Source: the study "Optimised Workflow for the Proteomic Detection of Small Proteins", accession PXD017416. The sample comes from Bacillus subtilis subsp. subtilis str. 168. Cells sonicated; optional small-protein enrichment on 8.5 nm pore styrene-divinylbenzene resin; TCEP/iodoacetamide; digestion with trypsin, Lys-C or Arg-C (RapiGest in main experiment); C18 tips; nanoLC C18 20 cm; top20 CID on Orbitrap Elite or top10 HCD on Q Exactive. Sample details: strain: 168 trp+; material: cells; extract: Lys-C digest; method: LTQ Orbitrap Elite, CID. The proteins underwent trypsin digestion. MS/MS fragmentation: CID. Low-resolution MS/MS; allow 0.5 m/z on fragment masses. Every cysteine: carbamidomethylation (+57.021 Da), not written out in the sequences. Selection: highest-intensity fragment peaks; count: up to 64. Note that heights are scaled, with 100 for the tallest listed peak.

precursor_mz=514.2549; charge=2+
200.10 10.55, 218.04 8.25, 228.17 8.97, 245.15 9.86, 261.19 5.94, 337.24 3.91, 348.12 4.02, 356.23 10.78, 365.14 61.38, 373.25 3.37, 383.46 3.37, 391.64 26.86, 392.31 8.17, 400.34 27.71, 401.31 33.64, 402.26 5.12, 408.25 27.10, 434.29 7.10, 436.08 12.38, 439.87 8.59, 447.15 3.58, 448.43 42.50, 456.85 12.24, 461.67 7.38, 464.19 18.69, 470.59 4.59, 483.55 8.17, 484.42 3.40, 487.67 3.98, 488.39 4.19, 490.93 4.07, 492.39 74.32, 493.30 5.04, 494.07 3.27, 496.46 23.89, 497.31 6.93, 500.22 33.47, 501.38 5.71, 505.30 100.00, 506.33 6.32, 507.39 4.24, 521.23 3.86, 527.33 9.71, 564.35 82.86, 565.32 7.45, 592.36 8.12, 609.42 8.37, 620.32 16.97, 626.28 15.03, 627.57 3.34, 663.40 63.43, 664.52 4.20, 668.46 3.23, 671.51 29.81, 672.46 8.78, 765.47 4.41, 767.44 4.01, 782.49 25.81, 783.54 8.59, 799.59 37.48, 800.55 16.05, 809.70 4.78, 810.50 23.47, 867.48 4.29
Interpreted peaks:
y2 +NK: 261.19
y3 +F: 408.25
y5 +GV: 564.35
y6 +V: 663.40
y7 +F: 810.50
y8 +G: 867.48
y8(2+): 434.29
b2 +CG: 218.04
b3 +F: 365.14
b4 +V: 464.19
b5 +G: 521.23
b6 +V: 620.32
b7 +F: 767.44
b2-18: 200.10
a3: 337.24
prec-18(2+): 505.30
y5+i: 565.32
y6+i: 664.52
Ranking: {"CGFVGVFNK": "99%"}
Elemental formula: C47H70N12O12S
Calculated mass: 1026.4957 Da
Precursor mass error: -0.4 ppm
Bond coverage: 7 of 8
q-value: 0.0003
From protein: Asparagine synthetase [glutamine-hydrolyzing] 1 (asnB, P54420)
Protein positions: 2-10
Neutral mass: 1026.495 Da
Residues the ladder does not order: N8-K9